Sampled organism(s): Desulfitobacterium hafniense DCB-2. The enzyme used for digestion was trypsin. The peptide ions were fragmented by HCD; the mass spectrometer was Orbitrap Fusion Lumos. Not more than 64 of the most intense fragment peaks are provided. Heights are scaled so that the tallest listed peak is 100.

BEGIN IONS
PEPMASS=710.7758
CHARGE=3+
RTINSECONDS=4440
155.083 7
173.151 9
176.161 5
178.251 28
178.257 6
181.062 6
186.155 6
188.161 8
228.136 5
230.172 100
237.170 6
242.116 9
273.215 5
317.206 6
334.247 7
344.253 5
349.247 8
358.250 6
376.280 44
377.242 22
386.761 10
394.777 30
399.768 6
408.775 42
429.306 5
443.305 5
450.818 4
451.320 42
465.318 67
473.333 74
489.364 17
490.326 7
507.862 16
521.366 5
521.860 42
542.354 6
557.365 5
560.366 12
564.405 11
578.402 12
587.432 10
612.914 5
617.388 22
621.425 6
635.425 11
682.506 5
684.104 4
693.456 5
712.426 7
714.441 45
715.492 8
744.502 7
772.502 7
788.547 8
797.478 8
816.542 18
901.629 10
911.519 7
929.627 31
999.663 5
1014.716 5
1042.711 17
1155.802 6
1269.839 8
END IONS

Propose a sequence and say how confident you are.
(+229.16)-K(+229.16)QTLIINM(+15.99)PGSPK(+229.16), 0.99

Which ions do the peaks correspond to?
376.28 is y1, 473.33 is y2, 237.17 is y2^2+, 560.37 is y3, 617.39 is y4, 714.44 is y5, 587.43 is b1, 715.49 is b2, 358.25 is b2^2+, 816.54 is b3, 408.78 is b3^2+, 929.63 is b4, 465.32 is b4^2+, 1042.71 is b5, 521.86 is b5^2+, 1155.80 is b6, 578.40 is b6^2+, 1269.84 is b7, 635.43 is b7^2+, 542.35 is y3-18, 797.48 is y6-64, 911.52 is y7-64, 349.25 is b2-18^2+, 399.77 is b3-18^2+, 788.55 is a3, 901.63 is a4, 1014.72 is a5, 155.08 is PG internal, 228.14 is IN internal, 242.12 is PGS internal, 230.17 is tag ion